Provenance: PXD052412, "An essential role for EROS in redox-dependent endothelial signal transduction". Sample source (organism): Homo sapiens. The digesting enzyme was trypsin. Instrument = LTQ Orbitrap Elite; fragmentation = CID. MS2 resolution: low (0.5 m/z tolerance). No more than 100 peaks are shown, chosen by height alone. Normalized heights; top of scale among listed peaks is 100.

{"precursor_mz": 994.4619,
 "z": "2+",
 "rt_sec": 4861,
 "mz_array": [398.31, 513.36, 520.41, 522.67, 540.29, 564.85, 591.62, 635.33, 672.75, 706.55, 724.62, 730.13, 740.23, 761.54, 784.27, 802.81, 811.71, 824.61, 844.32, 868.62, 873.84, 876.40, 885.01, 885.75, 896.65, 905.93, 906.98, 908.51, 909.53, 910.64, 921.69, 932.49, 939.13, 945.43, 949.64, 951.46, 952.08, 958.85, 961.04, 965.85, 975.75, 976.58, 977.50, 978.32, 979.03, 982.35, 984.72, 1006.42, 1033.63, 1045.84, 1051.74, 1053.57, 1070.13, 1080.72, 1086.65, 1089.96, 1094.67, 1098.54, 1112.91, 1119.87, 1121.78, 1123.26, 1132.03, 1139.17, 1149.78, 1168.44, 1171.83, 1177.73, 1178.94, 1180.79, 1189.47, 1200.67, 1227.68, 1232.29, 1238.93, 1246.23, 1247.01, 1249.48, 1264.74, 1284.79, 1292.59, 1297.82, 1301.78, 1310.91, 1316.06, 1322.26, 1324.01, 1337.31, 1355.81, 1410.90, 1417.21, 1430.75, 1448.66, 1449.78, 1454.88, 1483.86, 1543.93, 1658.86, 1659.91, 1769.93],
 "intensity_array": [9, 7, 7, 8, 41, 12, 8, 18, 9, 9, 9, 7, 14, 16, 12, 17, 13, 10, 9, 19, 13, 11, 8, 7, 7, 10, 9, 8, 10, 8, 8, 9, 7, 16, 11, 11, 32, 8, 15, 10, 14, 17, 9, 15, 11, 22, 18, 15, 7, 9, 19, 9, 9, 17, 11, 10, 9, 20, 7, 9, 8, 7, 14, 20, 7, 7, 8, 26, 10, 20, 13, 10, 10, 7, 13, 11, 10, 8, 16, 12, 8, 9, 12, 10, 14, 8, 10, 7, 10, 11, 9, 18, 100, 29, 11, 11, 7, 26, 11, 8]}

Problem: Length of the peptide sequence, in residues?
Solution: 20 residues.

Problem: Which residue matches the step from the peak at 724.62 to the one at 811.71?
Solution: The residue mass of serine (S) is 87.03, which matches the gap of 87.09.

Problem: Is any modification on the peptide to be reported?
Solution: Nope.

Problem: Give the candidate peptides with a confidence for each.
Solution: SLEPLPSSGPDFGGLGEEAE [99%]

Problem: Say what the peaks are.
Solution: b5 at 540.29, b7-H2O at 706.55, b7 at 724.62, y8 at 761.54, b8 at 811.71, b9 at 868.62, y9 at 908.51, b11 at 1080.72, y12 at 1177.73, b12 at 1227.68, y13 at 1264.74, b13 at 1284.79, y15-H2O at 1430.75, y15 at 1448.66, y15 isotope at 1449.78, b15 at 1454.88, a16 at 1483.86, y16-H2O at 1543.93, y17 at 1658.86, y17 isotope at 1659.91

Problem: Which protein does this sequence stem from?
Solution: Sorting and assembly machinery component 50 homolog (SAMM50, Q9Y512), residues 8 to 27.

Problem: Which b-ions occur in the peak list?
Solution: b5, b7, b8, b9, b11, b12, b13 and b15.

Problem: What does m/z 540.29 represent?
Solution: The m/z 540.29 peak is b5, meaning the first 5 residues (SLEPL), charge 1+.

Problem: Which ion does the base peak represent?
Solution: The peak at m/z 1448.66 is assigned to y15, which represents the last 15 residues (PSSGPDFGGLGEEAE), charge 1+.